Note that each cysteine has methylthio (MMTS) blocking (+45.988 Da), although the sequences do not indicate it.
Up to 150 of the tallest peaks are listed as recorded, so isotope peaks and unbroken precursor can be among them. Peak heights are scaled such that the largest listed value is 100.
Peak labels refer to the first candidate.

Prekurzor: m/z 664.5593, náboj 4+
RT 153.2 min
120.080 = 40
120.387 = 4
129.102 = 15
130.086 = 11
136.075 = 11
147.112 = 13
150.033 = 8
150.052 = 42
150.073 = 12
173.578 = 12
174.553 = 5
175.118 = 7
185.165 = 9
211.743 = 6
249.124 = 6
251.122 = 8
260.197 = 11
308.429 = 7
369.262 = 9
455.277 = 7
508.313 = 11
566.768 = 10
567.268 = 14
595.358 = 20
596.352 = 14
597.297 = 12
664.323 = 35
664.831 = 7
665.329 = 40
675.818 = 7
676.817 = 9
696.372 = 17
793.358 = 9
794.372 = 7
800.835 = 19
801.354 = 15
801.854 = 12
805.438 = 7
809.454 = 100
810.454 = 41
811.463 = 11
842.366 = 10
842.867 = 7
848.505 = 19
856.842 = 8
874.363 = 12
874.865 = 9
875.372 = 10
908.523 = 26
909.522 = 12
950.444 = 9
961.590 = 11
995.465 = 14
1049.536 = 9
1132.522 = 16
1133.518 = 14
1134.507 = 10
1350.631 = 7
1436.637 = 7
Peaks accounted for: y1 +K at 147.112, y2 +L at 260.197, y4 +TF at 508.313, y8 at 995.465, y9 +H at 1132.522, y9 2+ at 566.768, y11 +AF at 1350.631, y11 2+ at 675.818, y13 2+ +CT at 800.835, y14 2+ +M[+15.9949] at 874.363, b3 +LVR at 369.262, b5 +PE at 595.358, b7 +VD at 809.454, b8 +V at 908.523, y1-H2O at 129.102, y1-NH3 at 130.086, y14-CH4SO 2+ at 842.366, a2 at 185.165, internal TF at 249.124, imm F at 120.080, y9 2+ 13C at 567.268, b7 13C at 810.454, b7 13C2 at 811.463, y14-CH4SO 2+ 13C at 842.867, y14 2+ 13C at 874.865, y14 2+ 13C2 at 875.372, b8 13C at 909.522, y9 13C at 1133.518
Candidate: LVRPEVDVM[+15.9949]CTAFHDNEETFLK
Est. probability: 99%
PTMs: oxidation on M9; Calculated monoisotopic mass: 2654.2179 Da; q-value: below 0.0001; Protein match: Albumin (ALB, P02768); Residues whose order the peaks leave open: L1-R3, P4-E5, V6-D7, C10-T11, A12-F13, D15-E18, T19-F20

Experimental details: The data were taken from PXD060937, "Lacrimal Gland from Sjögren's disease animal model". The biological source of the sample is Mus musculus. The study compares the lacrimal gland proteome of a mouse model of Sjögren's disease and aqueous-deficient dry eye with wild-type control mice. Lacrimal glands from 38-week-old male NOD-derived NOR/LtJ mice and age- and sex-matched BALB/c controls were analysed by label-free quantitative proteomics. Sample conditions: material: lacrimal gland; strain: BALB/c; health: healthy control; time: 38 weeks of age; extract: urea lysate, S-Trap tryptic digest. Cleavage enzyme: trypsin. Fragmentation: HCD; instrument: Orbitrap Fusion ETD.